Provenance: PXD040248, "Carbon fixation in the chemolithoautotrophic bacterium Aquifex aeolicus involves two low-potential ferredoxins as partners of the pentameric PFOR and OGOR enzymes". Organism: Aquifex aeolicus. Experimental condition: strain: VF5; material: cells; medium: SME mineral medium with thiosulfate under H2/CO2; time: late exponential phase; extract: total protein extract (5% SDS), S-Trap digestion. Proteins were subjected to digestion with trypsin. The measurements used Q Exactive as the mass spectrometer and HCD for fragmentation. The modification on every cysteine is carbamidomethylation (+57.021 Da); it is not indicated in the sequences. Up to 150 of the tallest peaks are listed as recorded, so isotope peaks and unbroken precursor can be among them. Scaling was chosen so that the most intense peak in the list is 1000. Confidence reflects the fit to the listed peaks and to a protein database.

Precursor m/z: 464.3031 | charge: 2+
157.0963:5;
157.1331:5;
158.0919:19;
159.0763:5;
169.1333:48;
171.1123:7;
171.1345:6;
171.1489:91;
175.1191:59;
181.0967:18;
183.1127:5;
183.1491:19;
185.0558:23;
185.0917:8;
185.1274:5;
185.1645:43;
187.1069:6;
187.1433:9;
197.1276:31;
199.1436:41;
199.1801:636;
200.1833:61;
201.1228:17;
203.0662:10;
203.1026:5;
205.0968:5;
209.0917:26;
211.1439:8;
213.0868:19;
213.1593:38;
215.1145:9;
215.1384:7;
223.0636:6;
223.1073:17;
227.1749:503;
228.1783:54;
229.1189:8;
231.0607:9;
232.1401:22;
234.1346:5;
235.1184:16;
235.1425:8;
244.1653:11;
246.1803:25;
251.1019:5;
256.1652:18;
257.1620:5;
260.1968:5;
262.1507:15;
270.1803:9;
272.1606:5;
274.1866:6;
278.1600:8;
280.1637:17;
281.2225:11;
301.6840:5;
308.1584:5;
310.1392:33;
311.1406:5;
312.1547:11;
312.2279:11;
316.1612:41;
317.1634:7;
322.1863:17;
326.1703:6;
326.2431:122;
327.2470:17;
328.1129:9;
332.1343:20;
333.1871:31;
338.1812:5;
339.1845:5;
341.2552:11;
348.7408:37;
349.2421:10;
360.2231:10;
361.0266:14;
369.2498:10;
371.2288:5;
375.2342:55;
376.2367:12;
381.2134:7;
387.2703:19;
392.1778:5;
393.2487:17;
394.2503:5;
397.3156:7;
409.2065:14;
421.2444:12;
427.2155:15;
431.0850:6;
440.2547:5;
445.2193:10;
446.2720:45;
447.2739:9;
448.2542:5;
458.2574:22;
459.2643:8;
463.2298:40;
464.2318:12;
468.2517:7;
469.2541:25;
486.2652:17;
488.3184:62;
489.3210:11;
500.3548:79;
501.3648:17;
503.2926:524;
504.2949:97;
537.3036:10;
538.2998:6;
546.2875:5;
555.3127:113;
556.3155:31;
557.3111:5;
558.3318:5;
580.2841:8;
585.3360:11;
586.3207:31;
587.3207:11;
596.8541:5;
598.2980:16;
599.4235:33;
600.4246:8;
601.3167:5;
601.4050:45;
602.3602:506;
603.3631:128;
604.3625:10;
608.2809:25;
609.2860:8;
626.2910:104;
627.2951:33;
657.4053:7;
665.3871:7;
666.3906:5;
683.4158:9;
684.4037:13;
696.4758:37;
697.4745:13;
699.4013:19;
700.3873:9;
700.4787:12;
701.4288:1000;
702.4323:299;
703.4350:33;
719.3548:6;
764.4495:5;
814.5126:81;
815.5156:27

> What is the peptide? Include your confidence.
  IIVVGITGR | confident

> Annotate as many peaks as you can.
157.0963 → int(VG)
158.0919 → y1-NH3
159.0763 → int(TG)
171.1123 → int(GI)
171.1489 → int(VV-CO)
175.1191 → y1
185.1645 → int(IV-CO)
187.1433 → int(IT-CO)
197.1276 → int(IT-H2O)
199.1436 → int(VV)
199.1801 → a2
200.1833 → a2 M+1
213.1593 → int(IV)
215.1145 → y2-NH3
215.1384 → int(IT)
227.1749 → b2
228.1783 → b2 M+1
232.1401 → y2
256.1652 → int(VVG)
270.1803 → int(VGI)
272.1606 → int(GIT)
301.6840 → y6 2+
312.2279 → int(IVV)
316.1612 → y3-NH3
317.1634 → y3-NH3 M+1
326.2431 → b3
327.2470 → b3 M+1
333.1871 → y3
369.2498 → int(IVVG)
371.2288 → int(VGIT)
446.2720 → y4
447.2739 → y4 M+1
486.2652 → y5-NH3
503.2926 → y5
504.2949 → y5 M+1
585.3360 → y6-NH3
602.3602 → y6
603.3631 → y6 M+1
604.3625 → y6 M+2
683.4158 → y7-H2O
684.4037 → y7-NH3
701.4288 → y7
702.4323 → y7 M+1
703.4350 → y7 M+2
814.5126 → y8
815.5156 → y8 M+1

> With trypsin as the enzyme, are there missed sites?
It has none.

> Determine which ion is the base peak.
m/z 701.4288 is y7: the last 7 residues (VVGITGR), charge 1+.

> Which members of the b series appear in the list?
b2 and b3.

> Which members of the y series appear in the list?
y1, y2, y3, y4, y5, y6, y7 and y8.